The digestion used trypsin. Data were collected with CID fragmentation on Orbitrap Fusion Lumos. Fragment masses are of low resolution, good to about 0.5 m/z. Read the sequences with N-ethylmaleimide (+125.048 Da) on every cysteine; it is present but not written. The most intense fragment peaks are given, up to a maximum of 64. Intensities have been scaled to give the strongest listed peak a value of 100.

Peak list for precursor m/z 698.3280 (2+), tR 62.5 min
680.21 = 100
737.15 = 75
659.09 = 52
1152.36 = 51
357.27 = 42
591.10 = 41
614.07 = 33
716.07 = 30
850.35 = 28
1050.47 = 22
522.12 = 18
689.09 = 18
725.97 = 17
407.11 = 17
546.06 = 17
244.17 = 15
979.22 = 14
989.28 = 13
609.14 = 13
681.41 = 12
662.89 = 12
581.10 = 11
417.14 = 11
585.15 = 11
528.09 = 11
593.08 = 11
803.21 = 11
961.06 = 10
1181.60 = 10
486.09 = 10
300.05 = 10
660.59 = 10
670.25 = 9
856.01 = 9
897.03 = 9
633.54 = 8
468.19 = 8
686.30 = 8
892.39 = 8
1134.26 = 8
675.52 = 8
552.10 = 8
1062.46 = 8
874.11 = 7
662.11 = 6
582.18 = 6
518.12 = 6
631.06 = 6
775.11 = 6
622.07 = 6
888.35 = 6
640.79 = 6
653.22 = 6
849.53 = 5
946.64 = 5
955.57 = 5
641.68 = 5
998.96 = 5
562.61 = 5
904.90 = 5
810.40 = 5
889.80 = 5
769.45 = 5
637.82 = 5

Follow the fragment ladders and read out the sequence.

The precursor sits at m/z 698.3280 with charge 2+, so the neutral mass is 1394.641 Da.

Stepping through the y ions from the C-terminus, beginning from water plus a proton (19.018):
y2 244.17: +225.15 = a gap consistent with K/Q + P
y3 407.11: +162.94 = Y
y4 522.12: +115.01 = D
y5 593.08: +70.96 = A
y6 680.21: +87.13 = S
y7 737.15: +56.94 = G
y8 850.35: +113.20 = L/I
y9 979.22: +128.87 = E
y10 1050.47: +71.25 = A
y11 1181.60: +131.13 = M
End of the y ladder to MH+: 214.05 = a gap consistent with D + V, or L/I + T

Reading from the N-terminal end, the b series starts at a proton (1.007):
b 417.14: +416.13 = a gap, left open
b 546.06: +128.92 = E
b 659.09: +113.03 = L/I
b 716.07: +56.98 = G
b 803.21: +87.14 = S
b 874.11: +70.90 = A
b 989.28: +115.17 = D
b 1152.36: +163.08 = Y
MH+ - H2O - last b ion: 225.28 = a gap consistent with K/Q + P

That gives (214.05 Da)MAELGSADY(225.15 Da); these steps do not settle the rest. Read L as L or I.

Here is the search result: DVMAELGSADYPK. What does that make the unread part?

DV weighs 214.095, for the gap of 214.05.
PK weighs 225.148, for the gap of 225.15.
Peptide mass: 1394.639 Da (calculated).

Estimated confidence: 99%
Assignments:
y2: 244.17
y3: 407.11
y4: 522.12
y5: 593.08
y6: 680.21
y7: 737.15
y8: 850.35
y9: 979.22
y10: 1050.47
y11: 1181.60
y11++: 591.10
y12++: 640.79
b4: 417.14
b5: 546.06
b6: 659.09
b7: 716.07
b8: 803.21
b9: 874.11
b10: 989.28
b11: 1152.36
y6-H2O: 662.11
b5-H2O: 528.09
b11-H2O: 1134.26
a5: 518.12
parent-H2O++: 689.09